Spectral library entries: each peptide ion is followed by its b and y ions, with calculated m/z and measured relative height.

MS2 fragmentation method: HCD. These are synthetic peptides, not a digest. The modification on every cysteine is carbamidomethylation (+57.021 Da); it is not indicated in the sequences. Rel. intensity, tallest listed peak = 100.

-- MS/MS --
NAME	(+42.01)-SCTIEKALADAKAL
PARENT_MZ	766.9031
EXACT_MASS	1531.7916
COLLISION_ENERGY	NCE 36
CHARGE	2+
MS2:
132.1019 12 <y1>
203.1390 20 <y2>
290.0805 13 <b2>
331.2340 57 <y3>
391.1282 100 <b3>
402.2711 40 <y4>
416.6971 4 <b7^2>
473.2391 3 <b8^2>
504.2122 76 <b4>
517.2980 11 <y5>
571.8426 2 <y11^2>
588.3351 15 <y6>
622.3665 3 <y12^2>
633.2549 28 <b5>
701.3558 54 <b13^2>
702.3818 13 <y13^2>
761.3498 6 <b6>
772.4564 16 <y8>
832.3869 75 <b7>
900.5513 15 <y9>
945.4710 32 <b8>
1016.5081 14 <b9>
1029.5939 20 <y10>
1131.5350 44 <b10>
1142.6780 5 <y11>
1202.5721 15 <b11>
1243.7256 5 <y12>

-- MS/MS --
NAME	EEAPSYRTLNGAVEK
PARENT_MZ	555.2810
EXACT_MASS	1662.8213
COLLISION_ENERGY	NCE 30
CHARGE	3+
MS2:
147.1128 12 <y1>
259.0925 14 <b2>
276.1554 10 <y2>
330.1296 3 <b3>
375.2238 4 <y3>
494.2827 5 <y9^2>
503.2824 8 <y5>
575.8144 13 <y10^2>
617.3253 6 <y6>
619.3304 43 <y11^2>
667.8568 100 <y12^2>
703.3754 39 <y13^2>
767.8966 5 <y14^2>

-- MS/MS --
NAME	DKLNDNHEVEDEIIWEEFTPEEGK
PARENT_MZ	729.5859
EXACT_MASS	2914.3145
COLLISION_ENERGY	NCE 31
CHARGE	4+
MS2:
147.1128 11 <y1>
204.1343 13 <y2>
244.1292 7 <b2>
280.1397 6 <y5^2>
333.1768 15 <y3>
357.2133 5 <b3>
462.2195 5 <y4>
483.7174 4 <b8^2>
533.2516 7 <b9^2>
559.2722 83 <y5>
586.2831 5 <b5>
597.7729 9 <b10^2>
655.2864 31 <b11^2>
660.3199 31 <y6>
719.8077 100 <b12^2>
739.3641 5 <y12^2>
776.3497 44 <b13^2>
777.3535 17 <y19^3>
807.3883 24 <y7>
832.8917 15 <b14^2>
837.3849 6 <b7>
925.9314 4 <b15^2>
936.4309 37 <y8>
966.4276 4 <b8>
1054.9740 2 <b17^2>
1065.4735 21 <y9>
1194.5386 3 <b10>
1251.5529 8 <y10>
1309.5656 3 <b11>
1438.6080 7 <b12>
1551.6921 4 <b13>

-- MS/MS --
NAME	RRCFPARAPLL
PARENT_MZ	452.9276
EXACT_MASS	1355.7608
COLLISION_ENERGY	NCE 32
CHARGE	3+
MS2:
132.1019 100 <y1>
157.1084 14 <b2^2>
237.1237 25 <b3^2>
245.1860 3 <y2>
310.6579 19 <b4^2>
342.2387 11 <y3>
369.2371 6 <y7^2>
394.7029 8 <b6^2>
413.2758 3 <y4>
472.7534 11 <b7^2>
508.2720 6 <b8^2>
556.7983 3 <b9^2>
569.3770 6 <y5>
600.8372 6 <y10^2>
613.3404 14 <b10^2>
640.4141 8 <y6>
737.4669 47 <y7>
884.5353 14 <y8>
1044.5659 6 <y9>

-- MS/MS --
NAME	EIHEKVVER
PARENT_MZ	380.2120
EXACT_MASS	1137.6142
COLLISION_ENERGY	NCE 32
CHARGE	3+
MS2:
175.1190 54 <y1>
202.1186 3 <y3^2>
251.6528 2 <y4^2>
304.1616 42 <y2>
315.7003 4 <y5^2>
380.1928 9 <b3>
403.2299 100 <y3>
448.7511 33 <y7^2>
502.2984 41 <y4>
509.2354 3 <b4>
630.3933 25 <y5>
759.4359 28 <y6>

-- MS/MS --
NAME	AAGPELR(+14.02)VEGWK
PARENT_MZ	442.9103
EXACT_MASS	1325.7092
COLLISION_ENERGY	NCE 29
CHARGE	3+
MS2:
143.0815 18 <b2>
147.1128 10 <y1>
200.1030 3 <b3>
333.1921 3 <y2>
390.2136 8 <y3>
451.2664 10 <y7^2>
515.7877 13 <y8^2>
519.2562 2 <y4>
564.3140 23 <y9^2>
592.8248 100 <y10^2>
618.3246 2 <y5>
628.3433 34 <y11^2>
788.4413 2 <y6>
901.5254 2 <y7>
1030.5680 1 <y8>

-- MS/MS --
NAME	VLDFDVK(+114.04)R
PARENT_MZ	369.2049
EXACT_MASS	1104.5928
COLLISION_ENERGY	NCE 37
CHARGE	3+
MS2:
175.1190 100 <y1>
213.1598 13 <b2>
328.1867 6 <b3>
417.2568 44 <y2>
516.3253 73 <y3>
631.3522 96 <y4>
778.4206 34 <y5>
893.4476 29 <y6>

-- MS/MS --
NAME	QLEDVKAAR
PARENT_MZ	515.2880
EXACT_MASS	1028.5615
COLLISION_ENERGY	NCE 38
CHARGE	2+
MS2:
175.1190 65 <y1>
223.1477 7 <y4^2>
242.1499 9 <b2>
246.1561 12 <y2>
272.6819 13 <y5^2>
317.1932 53 <y3>
330.1954 9 <y6^2>
371.1925 3 <b3>
394.7167 9 <y7^2>
445.2881 68 <y4>
451.2587 8 <y8^2>
544.3566 65 <y5>
659.3835 56 <y6>
788.4261 100 <y7>
901.5101 14 <y8>

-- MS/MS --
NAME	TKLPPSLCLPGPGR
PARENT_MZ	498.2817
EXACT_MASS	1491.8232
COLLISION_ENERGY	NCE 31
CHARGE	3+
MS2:
175.1190 3 <y1>
230.1499 8 <b2>
242.1373 23 <y5^2>
298.6794 1 <y6^2>
329.1932 5 <y3>
343.2340 5 <b3>
386.2146 11 <y4>
440.2867 1 <b4>
449.2468 3 <b8^2>
483.2674 100 <y5>
505.7888 2 <b9^2>
527.2791 3 <y10^2>
575.8055 9 <y11^2>
596.3515 9 <y6>
624.3715 6 <b6>
631.3523 1 <b12^2>
737.4556 8 <b7>
756.3821 8 <y7>
869.4662 2 <y8>
897.4863 12 <b8>
1010.5703 3 <b9>
1053.5510 2 <y10>

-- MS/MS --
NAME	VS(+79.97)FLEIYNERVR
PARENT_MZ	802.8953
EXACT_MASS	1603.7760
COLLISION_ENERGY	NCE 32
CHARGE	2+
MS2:
175.1190 69 <y1>
274.1874 21 <y2>
418.7223 14 <y6^2>
430.2885 51 <y3>
475.2643 100 <y7^2>
539.7856 18 <y8^2>
596.3276 23 <y9^2>
669.8619 68 <y10^2>
673.3740 19 <y5>
836.4373 50 <y6>
949.5214 41 <y7>
1078.5640 27 <y8>
1191.6481 10 <y9>

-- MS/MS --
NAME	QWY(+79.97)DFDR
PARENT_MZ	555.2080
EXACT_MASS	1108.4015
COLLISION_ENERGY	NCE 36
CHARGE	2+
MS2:
175.1190 85 <y1>
290.1459 25 <y2>
315.1452 1 <b2>
437.2143 72 <y3>
491.1787 4 <y6^2>
552.2413 52 <y4>
795.2709 100 <y5>
935.2971 1 <b6>
981.3502 12 <y6>

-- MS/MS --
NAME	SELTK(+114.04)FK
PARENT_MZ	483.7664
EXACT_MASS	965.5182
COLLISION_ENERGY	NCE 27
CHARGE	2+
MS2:
147.1128 6 <y1>
217.0819 100 <b2>
294.1812 17 <y2>
330.1660 11 <b3>
375.7291 13 <y5^2>
440.2504 1 <y6^2>
536.3191 23 <y3>
637.3668 62 <y4>
673.3515 2 <b5>
750.4509 79 <y5>
820.4199 1 <b6>
879.4935 2 <y6>